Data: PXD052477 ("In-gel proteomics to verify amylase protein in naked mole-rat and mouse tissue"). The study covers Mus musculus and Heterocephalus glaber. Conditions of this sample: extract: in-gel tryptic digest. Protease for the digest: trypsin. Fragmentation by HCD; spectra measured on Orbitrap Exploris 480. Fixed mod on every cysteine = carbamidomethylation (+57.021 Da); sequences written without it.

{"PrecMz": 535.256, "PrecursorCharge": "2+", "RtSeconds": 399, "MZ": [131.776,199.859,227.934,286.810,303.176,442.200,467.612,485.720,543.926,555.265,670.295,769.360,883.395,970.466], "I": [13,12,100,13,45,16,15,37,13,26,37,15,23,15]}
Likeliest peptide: VSNVDHDQR - secure
Formula: C42H68N16O17
Theoretical neutral mass: 1068.4948 Da
Measured neutral mass: 1068.497 Da
Assignments: 303.176 (y_2 +QR) | 555.265 (y_4 +HD) | 670.295 (y_5 +D) | 769.360 (y_6 +V) | 883.395 (y_7 +N) | 442.200 (y_7 2+) | 485.720 (y_8 2+ +S)